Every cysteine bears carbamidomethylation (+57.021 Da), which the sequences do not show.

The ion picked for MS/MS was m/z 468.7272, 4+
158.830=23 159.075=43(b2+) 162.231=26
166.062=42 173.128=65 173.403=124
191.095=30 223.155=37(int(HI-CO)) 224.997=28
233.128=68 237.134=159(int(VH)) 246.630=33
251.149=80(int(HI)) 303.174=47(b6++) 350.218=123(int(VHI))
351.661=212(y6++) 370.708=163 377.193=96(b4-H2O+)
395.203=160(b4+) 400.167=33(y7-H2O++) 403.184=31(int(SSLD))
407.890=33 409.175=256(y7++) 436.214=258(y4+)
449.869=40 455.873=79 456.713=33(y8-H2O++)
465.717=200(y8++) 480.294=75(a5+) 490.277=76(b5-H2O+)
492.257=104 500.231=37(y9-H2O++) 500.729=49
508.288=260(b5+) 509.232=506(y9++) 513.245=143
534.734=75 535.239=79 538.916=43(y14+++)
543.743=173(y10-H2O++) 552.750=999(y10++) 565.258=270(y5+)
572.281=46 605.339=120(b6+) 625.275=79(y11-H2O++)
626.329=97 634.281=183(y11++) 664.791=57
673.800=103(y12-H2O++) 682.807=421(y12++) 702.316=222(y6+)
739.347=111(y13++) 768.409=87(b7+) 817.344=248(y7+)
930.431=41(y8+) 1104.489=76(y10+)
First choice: GTVHIPYSSLDHESSSR
Match probability: 0.99
Modifications: none; Calculated mass: 1870.8810 Da; Precursor mass error: -0.7 ppm; Explained intensity: 81%; Source protein: cysteine-S-conjugate beta-lyase (patB, A0A0D8FX10); Location: 211-227; Organism: Ferrimicrobium acidiphilum; Order taken from the database: G1-T2, S14-R17

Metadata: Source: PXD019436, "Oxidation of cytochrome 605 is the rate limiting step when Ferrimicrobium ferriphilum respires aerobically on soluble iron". Derived from Ferrimicrobium acidiphilum DSM 19497. Conditions of this sample: strain: DSM 19497; material: cells. The proteins had been digested by trypsin. These are HCD spectra acquired on Orbitrap Fusion.